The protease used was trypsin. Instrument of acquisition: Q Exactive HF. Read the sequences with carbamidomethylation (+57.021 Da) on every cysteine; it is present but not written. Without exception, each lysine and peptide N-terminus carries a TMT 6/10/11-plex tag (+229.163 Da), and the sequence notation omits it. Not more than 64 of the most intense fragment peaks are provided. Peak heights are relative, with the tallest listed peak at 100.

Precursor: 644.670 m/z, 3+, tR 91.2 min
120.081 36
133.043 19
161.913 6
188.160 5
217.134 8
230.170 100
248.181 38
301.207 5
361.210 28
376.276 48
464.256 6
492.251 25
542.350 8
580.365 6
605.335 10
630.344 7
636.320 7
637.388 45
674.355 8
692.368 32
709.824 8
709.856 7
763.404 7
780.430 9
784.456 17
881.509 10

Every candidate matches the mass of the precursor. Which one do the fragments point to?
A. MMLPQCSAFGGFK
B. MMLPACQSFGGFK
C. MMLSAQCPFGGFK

The answer is C, MMLSAQCPFGGFK.

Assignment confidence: confident, 99%
Assignments: cleaved tag = 230.17; y(1) = 376.28; y(4) = 637.39; imm. F = 120.08; b(4) = 692.37; b(1) = 361.21; b(2) = 492.25; imm. C(cam) = 133.04; y(5) = 784.46; y(6) = 881.51; b(3) = 605.34; b(4)-H2O = 674.36; b(5) = 763.40; y(3) = 580.37; a(2) = 464.26